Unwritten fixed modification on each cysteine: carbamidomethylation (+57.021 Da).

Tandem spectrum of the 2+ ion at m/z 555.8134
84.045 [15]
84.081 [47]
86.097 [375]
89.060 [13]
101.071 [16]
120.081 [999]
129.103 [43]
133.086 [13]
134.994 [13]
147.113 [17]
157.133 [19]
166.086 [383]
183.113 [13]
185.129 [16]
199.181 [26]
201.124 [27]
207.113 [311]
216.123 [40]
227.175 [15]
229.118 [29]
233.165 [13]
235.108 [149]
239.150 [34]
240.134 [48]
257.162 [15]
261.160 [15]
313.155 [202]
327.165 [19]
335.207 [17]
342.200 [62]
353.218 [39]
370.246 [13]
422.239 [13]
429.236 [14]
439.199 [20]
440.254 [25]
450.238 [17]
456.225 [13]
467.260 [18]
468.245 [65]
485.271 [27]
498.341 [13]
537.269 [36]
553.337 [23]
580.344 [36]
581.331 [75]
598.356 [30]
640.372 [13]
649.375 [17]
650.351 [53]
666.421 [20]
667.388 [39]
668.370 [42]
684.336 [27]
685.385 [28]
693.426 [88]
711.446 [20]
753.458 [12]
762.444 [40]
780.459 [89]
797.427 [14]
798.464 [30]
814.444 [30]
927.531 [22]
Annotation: {"y1 +F": 166.086, "y2 +F": 313.155, "b2 +QK": 257.162, "b3 +L": 370.246, "b4 +D": 485.271, "b5 +L": 598.356, "b6 +I": 711.446, "b7 +S": 798.464, "b2-H2O": 239.150, "b2-NH3": 240.134, "b3-NH3": 353.218, "b4-H2O": 467.260, "b4-NH3": 468.245, "b5-H2O": 580.344, "b5-NH3": 581.331, "b6-H2O": 693.426, "b7-H2O": 780.459, "b8-H2O": 927.531, "a1": 101.071, "IS-H2O internal": 183.113, "LI-CO internal": 199.181, "IS internal": 201.124, "SF-CO internal": 207.113, "LI internal": 227.175, "LD internal": 229.118, "SF internal": 235.108, "LDL internal": 342.200, "DLIS internal": 429.236, "immonium Q-NH3": 84.045, "immonium K-NH3": 84.081, "immonium L/I": 86.097, "immonium F": 120.081}
Likeliest peptide: QKLDLISFF
Est. probability: 0.99
Modifications: none; Bond coverage: 7 of 8; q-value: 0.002; Organism: Saccharomyces cerevisiae; Precursor neutral mass: 1109.612 Da; Termini: one end was not made by the enzyme; Residues the ladder does not order: Q1-K2

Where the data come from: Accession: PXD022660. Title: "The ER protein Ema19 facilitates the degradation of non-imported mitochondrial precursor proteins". Organisms in this study: Chlamydomonas reinhardtii and Saccharomyces cerevisiae. Sample details: material: cell lysate; medium: full medium with 2% glucose; extract: GFP-Trap co-immunoprecipitation, on-bead tryptic digest. The protease used was trypsin. Mass spectrometer used: Q Exactive HF. Peaks come from MaxQuant's processed lists, in which most multiply charged fragments are given as 1+.